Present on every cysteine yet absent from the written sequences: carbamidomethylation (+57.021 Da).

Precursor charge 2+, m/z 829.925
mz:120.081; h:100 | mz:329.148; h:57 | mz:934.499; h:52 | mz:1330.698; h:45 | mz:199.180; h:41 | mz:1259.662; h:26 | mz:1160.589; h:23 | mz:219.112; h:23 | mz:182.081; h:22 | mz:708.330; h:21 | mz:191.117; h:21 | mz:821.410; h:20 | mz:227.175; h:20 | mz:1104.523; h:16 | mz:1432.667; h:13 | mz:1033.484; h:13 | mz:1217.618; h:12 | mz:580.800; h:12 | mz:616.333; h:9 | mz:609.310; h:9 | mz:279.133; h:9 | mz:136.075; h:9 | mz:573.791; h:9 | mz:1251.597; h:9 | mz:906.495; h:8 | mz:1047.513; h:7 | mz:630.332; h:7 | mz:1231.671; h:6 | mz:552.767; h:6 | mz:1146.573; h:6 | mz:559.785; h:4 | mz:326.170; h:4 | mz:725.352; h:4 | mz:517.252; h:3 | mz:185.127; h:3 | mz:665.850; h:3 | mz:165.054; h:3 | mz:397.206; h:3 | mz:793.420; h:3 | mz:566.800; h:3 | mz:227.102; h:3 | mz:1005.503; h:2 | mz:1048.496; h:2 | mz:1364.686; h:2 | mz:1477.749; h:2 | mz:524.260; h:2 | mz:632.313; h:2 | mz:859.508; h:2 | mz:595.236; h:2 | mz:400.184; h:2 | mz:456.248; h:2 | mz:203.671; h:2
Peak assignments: 182.081 is y1+ +Y | 329.148 is y2+ +F | 400.184 is y3+ +A | 725.352 is y6+ +PEV | 1432.667 is y13+ | 227.175 is b2+ +IL | 456.248 is b5+ +GGD | 821.410 is b8+ +LDH | 934.499 is b9+ +L | 1160.589 is b11+ +PE | 580.800 is b11++ | 1259.662 is b12+ +V | 630.332 is b12++ | 1330.698 is b13+ +A | 665.850 is b13++ | 1477.749 is b14+ +F | 199.180 is a2+ | 793.420 is a8+ | 906.495 is a9+ | 1231.671 is a12+ | 191.117 is internal AF-CO | 219.112 is internal AF | 227.102 is internal PE | 326.170 is internal PEV | 397.206 is internal PEVA | 120.081 is imm(F) | 136.075 is imm(Y)
Candidate sequences:
#1 ILGGDLDHLPEVAFY (very strong)
PTMs: none
Chemical formula: C78H115N17O23
Calculated monoisotopic mass: 1657.8352 Da
Matched intensity: 77%
From protein: ATP synthase subunit beta (NEZAVI_LOCUS8503, A0A9P0MNF0)
Organism: Nezara viridula
Neutral mass: 1657.835 Da
Termini: one end was not made by the enzyme

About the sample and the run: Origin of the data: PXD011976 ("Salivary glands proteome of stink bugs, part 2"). Organism(s): Nezara viridula. Sample conditions: material: salivary glands; sex and stage: mature female; extract: soluble protein extract, trypsin digest. The protease here was trypsin. Measurements were performed with Q Exactive Plus as the instrument.